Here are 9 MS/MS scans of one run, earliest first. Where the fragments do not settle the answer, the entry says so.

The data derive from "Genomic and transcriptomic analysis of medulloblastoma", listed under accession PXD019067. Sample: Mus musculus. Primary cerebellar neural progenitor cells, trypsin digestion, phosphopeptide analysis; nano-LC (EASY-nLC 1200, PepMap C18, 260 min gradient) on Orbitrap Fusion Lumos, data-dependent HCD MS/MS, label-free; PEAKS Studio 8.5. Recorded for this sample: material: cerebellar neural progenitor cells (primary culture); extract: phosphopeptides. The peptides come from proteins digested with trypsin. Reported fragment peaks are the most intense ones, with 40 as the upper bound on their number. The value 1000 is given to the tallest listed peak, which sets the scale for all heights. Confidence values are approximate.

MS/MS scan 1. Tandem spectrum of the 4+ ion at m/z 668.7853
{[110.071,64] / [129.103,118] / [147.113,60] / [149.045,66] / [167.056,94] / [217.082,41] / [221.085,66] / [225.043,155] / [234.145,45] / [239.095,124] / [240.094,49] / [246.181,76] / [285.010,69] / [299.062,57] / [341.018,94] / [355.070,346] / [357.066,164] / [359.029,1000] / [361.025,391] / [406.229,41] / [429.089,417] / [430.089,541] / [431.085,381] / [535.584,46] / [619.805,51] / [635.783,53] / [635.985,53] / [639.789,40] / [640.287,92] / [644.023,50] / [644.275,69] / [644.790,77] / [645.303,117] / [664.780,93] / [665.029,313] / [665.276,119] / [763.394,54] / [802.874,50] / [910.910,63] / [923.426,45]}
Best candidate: HGPSSSHIHNTGADS(+79.97)PSC(+57.02)SNGVASTK
Reliability: very low
Could also be: HGPSSS(+79.97)HIHNTGADSPSC(+57.02)SNGVASTK (very low); HGPSS(+79.97)SHIHNTGADSPSC(+57.02)SNGVASTK (very low); HGPS(+79.97)SSHIHNTGADSPSC(+57.02)SNGVASTK (very low)
Same sequence; the site is what is uncertain.
Peak labels for the leading candidate: 147.113 y(1)+ | 406.229 y(4)+ | 763.394 y(8)+ | 923.426 y(9)+ | 129.103 y(1)-H2O+ | 110.071 imm H

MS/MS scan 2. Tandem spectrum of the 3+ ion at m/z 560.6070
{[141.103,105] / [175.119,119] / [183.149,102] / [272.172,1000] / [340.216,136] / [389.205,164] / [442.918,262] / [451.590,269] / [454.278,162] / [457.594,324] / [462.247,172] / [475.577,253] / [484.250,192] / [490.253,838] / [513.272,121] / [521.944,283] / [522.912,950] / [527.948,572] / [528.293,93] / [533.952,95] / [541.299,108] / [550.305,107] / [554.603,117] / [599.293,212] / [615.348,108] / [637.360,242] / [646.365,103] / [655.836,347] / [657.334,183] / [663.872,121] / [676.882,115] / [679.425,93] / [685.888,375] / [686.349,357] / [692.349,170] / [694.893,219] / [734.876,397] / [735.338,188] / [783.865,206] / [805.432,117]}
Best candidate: LPGNRPTS(+79.97)PKIS(+79.97)PR
Reliability: fairly high
Could also be: LPGNRPT(+79.97)SPKIS(+79.97)PR (very low)
Same sequence; the site is what is uncertain.
Mods: phosphorylation on S8 and phosphorylation on S12
Calculated monoisotopic mass: 1678.7957 Da
Peak labels for the leading candidate: 175.119 y(1)+ | 272.172 y(2)+ | 389.205 y(6)++ | 735.338 y(12)++ | 783.865 y(13)++ | 522.912 y(13)+++ | 454.278 y(4)-H3PO4+ | 679.425 y(6)-H3PO4+ | 340.216 y(6)-H3PO4++ | 686.349 y(12)-H3PO4++ | 734.876 y(13)-H3PO4++ | 805.432 b(8)-H3PO4+ | 655.836 b(12)-H3PO4++ | 183.149 a(2)+ | 527.948 p-H3PO4+++ | 554.603 p-H2O+++

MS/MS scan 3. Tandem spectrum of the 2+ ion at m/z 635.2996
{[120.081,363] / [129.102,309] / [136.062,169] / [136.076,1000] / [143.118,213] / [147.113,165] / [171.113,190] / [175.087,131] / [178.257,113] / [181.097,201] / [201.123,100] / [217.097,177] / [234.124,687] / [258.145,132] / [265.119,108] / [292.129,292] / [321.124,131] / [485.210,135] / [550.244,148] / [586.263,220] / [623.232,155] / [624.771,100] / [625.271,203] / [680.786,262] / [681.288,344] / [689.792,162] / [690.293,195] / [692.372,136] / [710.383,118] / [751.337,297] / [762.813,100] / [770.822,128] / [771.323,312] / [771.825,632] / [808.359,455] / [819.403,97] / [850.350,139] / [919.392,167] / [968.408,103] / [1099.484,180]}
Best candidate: AVYQGPGSS(+79.97)PVK
Reliability: medium
Could also be: AVYQGPGS(+79.97)SPVK (very low)
Same sequence; the site is what is uncertain.
Peak labels for the leading candidate: 147.113 y(1)+ | 751.337 y(7)+ | 808.359 y(8)+ | 1099.484 y(10)+ | 550.244 y(10)++ | 171.113 b(2)+ | 129.102 y(1)-H2O+ | 710.383 y(8)-H3PO4+ | 919.392 y(9)-NH3+ | 143.118 a(2)+ | 136.076 imm Y

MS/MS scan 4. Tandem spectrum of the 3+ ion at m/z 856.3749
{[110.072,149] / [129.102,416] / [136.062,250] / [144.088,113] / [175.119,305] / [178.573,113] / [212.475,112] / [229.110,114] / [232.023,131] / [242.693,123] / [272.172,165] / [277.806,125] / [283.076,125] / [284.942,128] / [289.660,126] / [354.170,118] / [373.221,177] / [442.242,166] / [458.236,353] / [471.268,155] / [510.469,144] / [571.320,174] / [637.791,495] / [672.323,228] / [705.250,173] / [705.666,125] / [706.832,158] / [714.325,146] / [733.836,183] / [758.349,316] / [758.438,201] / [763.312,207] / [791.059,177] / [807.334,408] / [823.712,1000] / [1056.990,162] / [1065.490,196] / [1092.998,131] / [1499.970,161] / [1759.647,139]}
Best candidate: KLEES(+79.97)ASFESLSPSSRPDS(+79.97)PTR
Reliability: very low
Could also be: KLEESAS(+79.97)FESLSPSSRPDS(+79.97)PTR (very low); KLEES(+79.97)ASFESLS(+79.97)PSSRPDSPTR (very low)
Same sequence; the site is what is uncertain.
Peak labels for the leading candidate: 175.119 y(1)+ | 373.221 y(3)+ | 733.836 y(13)++ | 442.242 y(4)-H3PO4+ | 807.334 b(7)-H2O+ | 823.712 p-H3PO4+++

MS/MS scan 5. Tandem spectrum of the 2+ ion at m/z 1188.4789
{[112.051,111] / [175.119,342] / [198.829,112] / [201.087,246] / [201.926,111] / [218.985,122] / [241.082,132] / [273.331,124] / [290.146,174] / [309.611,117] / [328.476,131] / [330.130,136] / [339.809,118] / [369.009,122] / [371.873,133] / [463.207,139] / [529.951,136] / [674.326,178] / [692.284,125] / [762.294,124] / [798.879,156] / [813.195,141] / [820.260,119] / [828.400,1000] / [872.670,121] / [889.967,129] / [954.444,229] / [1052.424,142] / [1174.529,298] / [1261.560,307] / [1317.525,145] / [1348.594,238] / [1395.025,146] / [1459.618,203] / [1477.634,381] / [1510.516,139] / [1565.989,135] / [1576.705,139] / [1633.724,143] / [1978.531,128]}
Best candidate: AEENNSGVESSGYGS(+79.97)PGPTWDR
Reliability: high
Mods: phosphorylation on S15
Calculated monoisotopic mass: 2374.9339 Da
Peak labels: 175.119 y(1)+ | 290.146 y(2)+ | 674.326 y(5)+ | 828.400 y(7)+ | 1052.424 y(9)+ | 201.087 b(2)+ | 330.130 b(3)+ | 954.444 y(9)-H3PO4+ | 1174.529 y(11)-H3PO4+ | 1261.560 y(12)-H3PO4+ | 1348.594 y(13)-H3PO4+ | 1477.634 y(14)-H3PO4+ | 1576.705 y(15)-H3PO4+ | 1633.724 y(16)-H3PO4+

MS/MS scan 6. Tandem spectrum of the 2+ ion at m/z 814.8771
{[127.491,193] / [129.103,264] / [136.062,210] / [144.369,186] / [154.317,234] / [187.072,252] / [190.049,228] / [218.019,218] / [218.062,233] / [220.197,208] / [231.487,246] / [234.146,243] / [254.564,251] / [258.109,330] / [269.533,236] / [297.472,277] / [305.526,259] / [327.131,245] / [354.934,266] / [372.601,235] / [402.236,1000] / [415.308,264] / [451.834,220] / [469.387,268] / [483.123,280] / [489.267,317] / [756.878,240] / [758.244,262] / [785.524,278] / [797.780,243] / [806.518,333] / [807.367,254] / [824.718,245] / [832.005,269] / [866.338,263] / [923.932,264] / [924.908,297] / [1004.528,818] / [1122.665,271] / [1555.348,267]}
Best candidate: ADAS(+79.97)SLTVDVTSPASK
Reliability: medium
Could also be: ADASS(+79.97)LTVDVTSPASK (very low)
Same sequence; the site is what is uncertain.
Peak labels for the leading candidate: 234.146 y(2)+ | 402.236 y(4)+ | 489.267 y(5)+ | 1004.528 y(10)+ | 187.072 b(2)+ | 258.109 b(3)+ | 129.103 y(1)-H2O+ | 327.131 b(4)-H3PO4+

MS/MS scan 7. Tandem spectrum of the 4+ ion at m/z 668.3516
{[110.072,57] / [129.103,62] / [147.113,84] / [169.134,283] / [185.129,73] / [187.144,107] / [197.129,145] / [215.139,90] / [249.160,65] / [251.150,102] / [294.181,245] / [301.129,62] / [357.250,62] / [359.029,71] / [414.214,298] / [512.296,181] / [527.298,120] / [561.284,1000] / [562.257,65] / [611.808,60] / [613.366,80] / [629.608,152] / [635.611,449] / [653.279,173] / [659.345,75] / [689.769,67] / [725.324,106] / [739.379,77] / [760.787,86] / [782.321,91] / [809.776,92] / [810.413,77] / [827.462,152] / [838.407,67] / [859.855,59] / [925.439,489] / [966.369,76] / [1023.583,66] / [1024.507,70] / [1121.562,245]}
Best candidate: HYLDPLWHQLGAKTKS(+79.97)LVQDLK
Reliability: low
Could also be: HYLDPLWHQLGAKT(+79.97)KSLVQDLK (very low)
Same sequence; the site is what is uncertain.
Peak labels for the leading candidate: 147.113 y(1)+ | 301.129 b(2)+ | 414.214 b(3)+ | 739.379 b(6)+ | 129.103 y(1)-H2O+ | 110.072 imm H

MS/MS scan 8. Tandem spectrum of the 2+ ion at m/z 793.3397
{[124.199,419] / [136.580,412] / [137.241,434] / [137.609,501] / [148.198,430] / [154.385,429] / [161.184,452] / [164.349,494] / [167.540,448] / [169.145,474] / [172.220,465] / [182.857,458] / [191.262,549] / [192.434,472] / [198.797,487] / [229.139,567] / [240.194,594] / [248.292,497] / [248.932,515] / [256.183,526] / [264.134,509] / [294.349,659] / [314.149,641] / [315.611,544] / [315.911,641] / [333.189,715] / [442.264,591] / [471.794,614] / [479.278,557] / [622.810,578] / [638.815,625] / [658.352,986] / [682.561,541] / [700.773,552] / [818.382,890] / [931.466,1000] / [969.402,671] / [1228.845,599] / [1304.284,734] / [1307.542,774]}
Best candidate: ENS(+79.97)PFLC(+57.02)PLDASR
Reliability: fairly high
Mods: phosphorylation on S3 and carbamidomethylation on C7
Calculated monoisotopic mass: 1584.6644 Da
Peak labels: 333.189 y(3)+ | 658.352 y(6)+ | 818.382 y(7)+ | 931.466 y(8)+ | 622.810 y(11)-H3PO4++

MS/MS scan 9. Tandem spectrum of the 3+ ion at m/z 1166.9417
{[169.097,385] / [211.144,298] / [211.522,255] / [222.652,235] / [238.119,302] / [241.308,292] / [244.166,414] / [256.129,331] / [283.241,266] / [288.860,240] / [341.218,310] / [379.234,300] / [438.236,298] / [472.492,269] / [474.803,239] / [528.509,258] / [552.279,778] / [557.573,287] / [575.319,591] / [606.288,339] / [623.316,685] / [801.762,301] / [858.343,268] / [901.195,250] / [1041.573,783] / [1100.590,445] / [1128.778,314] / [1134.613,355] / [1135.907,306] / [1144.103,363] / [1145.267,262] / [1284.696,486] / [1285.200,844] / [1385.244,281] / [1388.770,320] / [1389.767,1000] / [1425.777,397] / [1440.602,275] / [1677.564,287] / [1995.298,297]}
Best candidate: NS(+79.97)PTGLAPLPALSPSALSPASTPHLPNLAAPSFPK
Reliability: medium
Could also be: NSPT(+79.97)GLAPLPALSPSALSPASTPHLPNLAAPSFPK (very low)
Same sequence; the site is what is uncertain.
Peak labels for the leading candidate: 244.166 y(2)+ | 575.319 y(5)+ | 1041.573 y(10)+ | 1388.770 y(13)+ | 1100.590 y(22)++ | 1144.103 y(23)++ | 1284.696 y(26)++ | 1389.767 y(28)++ | 552.279 b(6)-H3PO4+ | 623.316 b(7)-H3PO4+ | 238.119 int. PTG-H2O | 256.129 int. PTG | 379.234 int. APLP | 1285.200 y(26)++ isotope